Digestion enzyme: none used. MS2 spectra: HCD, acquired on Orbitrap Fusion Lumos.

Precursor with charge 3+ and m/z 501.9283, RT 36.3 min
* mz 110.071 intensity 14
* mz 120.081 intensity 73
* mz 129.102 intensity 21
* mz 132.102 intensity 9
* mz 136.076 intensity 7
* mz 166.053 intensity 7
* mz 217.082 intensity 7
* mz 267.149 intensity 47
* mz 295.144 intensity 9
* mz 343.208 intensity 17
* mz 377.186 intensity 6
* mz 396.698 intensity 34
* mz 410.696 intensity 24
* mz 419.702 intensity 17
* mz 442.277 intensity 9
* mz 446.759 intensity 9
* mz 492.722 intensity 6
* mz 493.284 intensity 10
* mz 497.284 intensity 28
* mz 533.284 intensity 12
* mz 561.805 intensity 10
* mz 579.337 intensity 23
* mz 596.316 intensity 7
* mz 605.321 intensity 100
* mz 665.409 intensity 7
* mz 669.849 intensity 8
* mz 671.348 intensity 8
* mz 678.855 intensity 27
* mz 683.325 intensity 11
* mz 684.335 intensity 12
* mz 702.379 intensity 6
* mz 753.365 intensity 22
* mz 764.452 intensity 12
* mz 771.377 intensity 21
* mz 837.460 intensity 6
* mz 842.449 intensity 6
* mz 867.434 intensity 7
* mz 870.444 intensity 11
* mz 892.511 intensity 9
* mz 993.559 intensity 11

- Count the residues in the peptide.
  It contains 14 residues.

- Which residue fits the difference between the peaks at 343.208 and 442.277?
  The residue mass of valine (V) is 99.068, which matches the gap of 99.069.

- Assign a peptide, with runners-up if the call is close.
  FFSETGAGKHVPRA
ID confidence: very high

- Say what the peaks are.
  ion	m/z
y3	343.208
y4	442.277
y5	579.337
y7	764.452
y9	892.511
y9++	446.759
y10	993.559
y10++	497.284
y11++	561.805
y12++	605.321
y13++	678.855
b2	295.144
y12-H2O++	596.316
y13-H2O++	669.849
a2	267.149
internal-SE	217.082
Imm-H	110.071
Imm-F	120.081

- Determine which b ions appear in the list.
  b2.